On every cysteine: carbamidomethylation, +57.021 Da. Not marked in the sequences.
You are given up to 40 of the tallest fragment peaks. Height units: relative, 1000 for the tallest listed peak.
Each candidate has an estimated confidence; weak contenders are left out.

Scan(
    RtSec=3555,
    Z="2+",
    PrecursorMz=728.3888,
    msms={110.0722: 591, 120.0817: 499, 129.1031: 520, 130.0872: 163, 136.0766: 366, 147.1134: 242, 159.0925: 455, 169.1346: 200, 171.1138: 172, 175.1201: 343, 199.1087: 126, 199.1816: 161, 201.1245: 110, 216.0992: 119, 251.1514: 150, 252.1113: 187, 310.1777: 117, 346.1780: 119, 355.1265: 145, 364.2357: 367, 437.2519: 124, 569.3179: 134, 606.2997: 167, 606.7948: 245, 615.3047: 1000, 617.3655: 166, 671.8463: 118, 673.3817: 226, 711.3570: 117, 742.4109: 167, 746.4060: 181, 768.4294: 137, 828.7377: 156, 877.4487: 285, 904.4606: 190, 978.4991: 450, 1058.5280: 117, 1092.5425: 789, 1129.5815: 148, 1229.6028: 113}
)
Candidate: ILHNTMESLLER, 99%
Modified residues: none
Elemental formula: C62H106N18O20S
Calculated mass: 1454.7551 Da
Precursor mass error: +5.4 ppm
Matched intensity: 54%
Bond coverage: 8 of 11
Protein's organism: Homo sapiens
Measured neutral mass: 1454.763 Da
Interpreted peaks: [(175.1201, "y1"), (617.3655, "y5"), (746.4060, "y6"), (877.4487, "y7"), (978.4991, "y8"), (1092.5425, "y9"), (1229.6028, "y10"), (615.3047, "y10²⁺"), (671.8463, "y11²⁺"), (364.2357, "b3"), (606.2997, "y10-H2O²⁺"), (606.7948, "y10-NH3²⁺"), (199.1816, "a2"), (201.1245, "internal-SL"), (216.0992, "internal-NT"), (251.1514, "internal-LH"), (252.1113, "internal-HN"), (110.0722, "imm(H)")]

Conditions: Taxon: Homo sapiens. Which fragmentation method? HCD.